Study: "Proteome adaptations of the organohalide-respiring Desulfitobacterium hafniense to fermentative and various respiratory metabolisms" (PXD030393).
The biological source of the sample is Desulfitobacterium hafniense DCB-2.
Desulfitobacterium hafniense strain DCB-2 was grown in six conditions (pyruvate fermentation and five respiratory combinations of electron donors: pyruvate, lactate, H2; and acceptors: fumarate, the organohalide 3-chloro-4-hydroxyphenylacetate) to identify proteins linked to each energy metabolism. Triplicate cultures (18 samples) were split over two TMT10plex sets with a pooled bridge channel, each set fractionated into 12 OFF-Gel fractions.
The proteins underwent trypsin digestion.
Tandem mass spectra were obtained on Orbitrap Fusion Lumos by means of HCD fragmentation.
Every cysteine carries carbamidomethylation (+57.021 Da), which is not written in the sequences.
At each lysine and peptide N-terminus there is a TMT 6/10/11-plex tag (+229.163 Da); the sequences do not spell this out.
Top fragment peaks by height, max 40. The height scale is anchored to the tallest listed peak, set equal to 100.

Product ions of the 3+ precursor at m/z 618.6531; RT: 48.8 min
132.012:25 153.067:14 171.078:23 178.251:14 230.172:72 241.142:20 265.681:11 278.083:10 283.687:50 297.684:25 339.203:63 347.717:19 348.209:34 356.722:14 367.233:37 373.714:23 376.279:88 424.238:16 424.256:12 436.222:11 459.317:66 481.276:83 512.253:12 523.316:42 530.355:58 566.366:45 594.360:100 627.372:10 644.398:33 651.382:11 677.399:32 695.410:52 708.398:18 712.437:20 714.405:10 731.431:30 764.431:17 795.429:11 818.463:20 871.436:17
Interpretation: no peptide assigned
Measured neutral mass: 1852.937 Da